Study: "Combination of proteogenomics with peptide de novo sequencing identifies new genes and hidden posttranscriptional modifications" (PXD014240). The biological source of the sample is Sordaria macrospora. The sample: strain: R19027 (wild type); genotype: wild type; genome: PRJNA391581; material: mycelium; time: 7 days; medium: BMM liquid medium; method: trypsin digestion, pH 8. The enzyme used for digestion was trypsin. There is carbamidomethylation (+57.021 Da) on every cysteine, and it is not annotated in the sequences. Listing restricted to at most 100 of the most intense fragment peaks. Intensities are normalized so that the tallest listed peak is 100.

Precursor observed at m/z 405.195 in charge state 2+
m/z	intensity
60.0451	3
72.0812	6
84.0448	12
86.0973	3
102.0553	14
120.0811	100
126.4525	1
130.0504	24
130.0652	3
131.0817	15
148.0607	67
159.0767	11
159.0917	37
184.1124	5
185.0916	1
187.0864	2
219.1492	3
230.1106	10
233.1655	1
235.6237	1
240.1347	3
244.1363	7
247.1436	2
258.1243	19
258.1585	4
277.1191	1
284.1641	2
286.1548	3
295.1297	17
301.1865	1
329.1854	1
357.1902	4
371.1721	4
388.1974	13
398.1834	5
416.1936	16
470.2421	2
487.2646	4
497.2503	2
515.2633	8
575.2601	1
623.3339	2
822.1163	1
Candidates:
  SAAWVFE: secure
Monoisotopic mass: 808.3756 Da
Organism: Sordaria macrospora
Order taken from the database: S1-A2, A3-W4
Marked peaks: {"60.0451": "a1", "72.0812": "immonium V", "84.0448": "immonium E-H2O", "102.0553": "immonium E", "120.0811": "immonium F", "130.0504": "y1-H2O", "131.0817": "a2", "148.0607": "y1", "159.0767": "b2", "159.0917": "immonium W", "219.1492": "int VF-CO", "247.1436": "int VF", "258.1243": "int AW", "258.1585": "int WV-CO", "277.1191": "y2-H2O", "286.1548": "int WV", "295.1297": "y2", "357.1902": "int AWV", "388.1974": "a4", "398.1834": "b4-H2O", "416.1936": "b4", "487.2646": "a5", "497.2503": "b5-H2O", "515.2633": "b5"}